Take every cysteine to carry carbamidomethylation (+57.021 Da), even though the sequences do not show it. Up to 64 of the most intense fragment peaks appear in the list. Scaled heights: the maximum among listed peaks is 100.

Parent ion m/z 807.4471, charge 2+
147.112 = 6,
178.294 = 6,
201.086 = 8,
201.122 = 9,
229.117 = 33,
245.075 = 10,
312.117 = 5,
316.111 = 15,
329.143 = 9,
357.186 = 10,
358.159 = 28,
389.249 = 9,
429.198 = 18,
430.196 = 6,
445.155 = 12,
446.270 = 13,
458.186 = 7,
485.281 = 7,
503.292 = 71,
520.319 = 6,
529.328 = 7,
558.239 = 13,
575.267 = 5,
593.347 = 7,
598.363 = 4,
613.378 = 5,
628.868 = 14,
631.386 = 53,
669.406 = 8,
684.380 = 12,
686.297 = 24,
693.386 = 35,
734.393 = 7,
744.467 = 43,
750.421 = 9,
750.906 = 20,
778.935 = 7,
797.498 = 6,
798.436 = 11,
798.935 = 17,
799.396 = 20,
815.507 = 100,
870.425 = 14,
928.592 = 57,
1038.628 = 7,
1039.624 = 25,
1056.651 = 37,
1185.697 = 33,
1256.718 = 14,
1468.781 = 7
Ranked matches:
* LDEAEQLALKGGK(+114.04)K (confidence 50%)
* LDEAEQIALKGGK(+114.04)K (confidence 50%)
I/L variants: identical fragment masses.
Fragment matches (best match):
y1 147.112
y2 389.249
y3 446.270
y4 503.292
y5 631.386
y6 744.467
y7 815.507
y8 928.592
y9 1056.651
y10 1185.697
y10(2+) 593.347
y11 1256.718
y11(2+) 628.868
y12(2+) 693.386
y13(2+) 750.906
b2 229.117
b3 358.159
b4 429.198
b5 558.239
b6 686.297
b7 799.396
b8 870.425
b13(2+) 734.393
y4-H2O 485.281
y9-NH3 1039.624
y9-NH3(2+) 520.319
y12-H2O(2+) 684.380
a2 201.122
precursor-H2O(2+) 798.436
precursor-NH3(2+) 798.935
int. EA 201.086
int. DE 245.075
int. DEA 316.111
int. AEQ 329.143
int. GGK(+114.04) 357.186
int. DEAE 445.155
int. EAEQ 458.186

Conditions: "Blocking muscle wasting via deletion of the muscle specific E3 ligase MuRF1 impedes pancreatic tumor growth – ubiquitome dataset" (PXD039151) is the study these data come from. Sampled organism(s): Mus musculus. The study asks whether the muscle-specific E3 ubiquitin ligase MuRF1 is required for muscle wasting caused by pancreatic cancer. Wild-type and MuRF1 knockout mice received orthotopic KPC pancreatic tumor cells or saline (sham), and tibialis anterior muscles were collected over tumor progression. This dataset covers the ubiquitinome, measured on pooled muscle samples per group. The sample: material: tibialis anterior muscle (pooled); extract: diGly (K-ε-GG) ubiquitin remnant peptide enrichment. Proteolytic enzyme: trypsin. Spectra were recorded on Orbitrap Fusion Lumos using HCD fragmentation.